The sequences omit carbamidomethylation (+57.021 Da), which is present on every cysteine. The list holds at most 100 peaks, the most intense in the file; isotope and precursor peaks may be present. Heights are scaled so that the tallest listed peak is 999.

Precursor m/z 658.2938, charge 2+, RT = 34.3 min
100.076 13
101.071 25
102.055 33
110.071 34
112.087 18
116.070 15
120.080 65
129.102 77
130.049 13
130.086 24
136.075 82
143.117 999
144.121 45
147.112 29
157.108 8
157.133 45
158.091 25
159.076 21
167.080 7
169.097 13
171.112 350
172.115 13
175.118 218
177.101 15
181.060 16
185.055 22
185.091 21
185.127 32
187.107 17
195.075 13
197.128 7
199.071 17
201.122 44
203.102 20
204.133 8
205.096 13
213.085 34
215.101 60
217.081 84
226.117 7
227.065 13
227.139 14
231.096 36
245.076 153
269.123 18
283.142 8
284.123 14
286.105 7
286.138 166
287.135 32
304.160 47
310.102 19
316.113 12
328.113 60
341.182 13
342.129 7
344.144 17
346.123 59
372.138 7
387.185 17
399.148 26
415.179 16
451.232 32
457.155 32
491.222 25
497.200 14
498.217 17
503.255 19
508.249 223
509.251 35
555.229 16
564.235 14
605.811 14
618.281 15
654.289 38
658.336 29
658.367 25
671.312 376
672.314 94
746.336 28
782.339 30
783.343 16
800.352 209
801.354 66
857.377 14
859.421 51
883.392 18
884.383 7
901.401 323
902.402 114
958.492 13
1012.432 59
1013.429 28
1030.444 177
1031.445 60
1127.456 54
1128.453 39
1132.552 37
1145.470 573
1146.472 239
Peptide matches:
#1 AVDETEYGFER: very high
Mods: none
Chemical formula: C57H82N14O22
Theoretical neutral mass: 1314.5728 Da
Precursor error: +0.2 ppm
Share of listed intensity explained: 84%
Bonds covered: 9 of 10
Measured neutral mass: 1314.573 Da
Residues the ladder does not order: A1-V2
Ion assignments: E immonium at 102.055; R-NH3 immonium at 112.087; F immonium at 120.080; Y immonium at 136.075; a2 at 143.117; a2 13C at 144.121; y1-H2O at 157.108; y1-NH3 at 158.091; b2 at 171.112; b2 13C at 172.115; y1 at 175.118; internal GF-CO at 177.101; internal VD-CO at 187.107; internal ET-CO at 203.102; internal GF at 205.096; internal ET-H2O at 213.085; internal VD at 215.101; internal DE-CO at 217.081; internal DE-H2O at 227.065; internal ET at 231.096; internal DE at 245.076; b3 at 286.138; y2-NH3 at 287.135; y2 at 304.160; internal DET-H2O at 328.113; internal VDE at 344.144; internal DET at 346.123; a4 at 387.185; b4 at 415.179; y3 at 451.232; y4-NH3 at 491.222; internal EYGF at 497.200; b5-H2O at 498.217; y4 at 508.249; y4 13C at 509.251; y9-H2O^2 at 564.235; y5-NH3 at 654.289; y5 at 671.312; y5 13C at 672.314; y6-H2O at 782.339; y6-H2O 13C at 783.343; y6 at 800.352; y6 13C at 801.354; y7-H2O at 883.392; y7 at 901.401; y7 13C at 902.402; y8 at 1030.444; y8 13C at 1031.445; y9-H2O at 1127.456; y9-H2O 13C at 1128.453; y9 at 1145.470; y9 13C at 1146.472

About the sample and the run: Sample organism: Phaeodactylum tricornutum. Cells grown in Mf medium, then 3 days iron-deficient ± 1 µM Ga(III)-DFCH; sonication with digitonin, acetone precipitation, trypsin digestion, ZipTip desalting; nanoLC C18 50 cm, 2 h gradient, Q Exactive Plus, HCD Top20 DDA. The protein sample was treated with trypsin for digestion. For these measurements the instrument was Q Exactive Plus.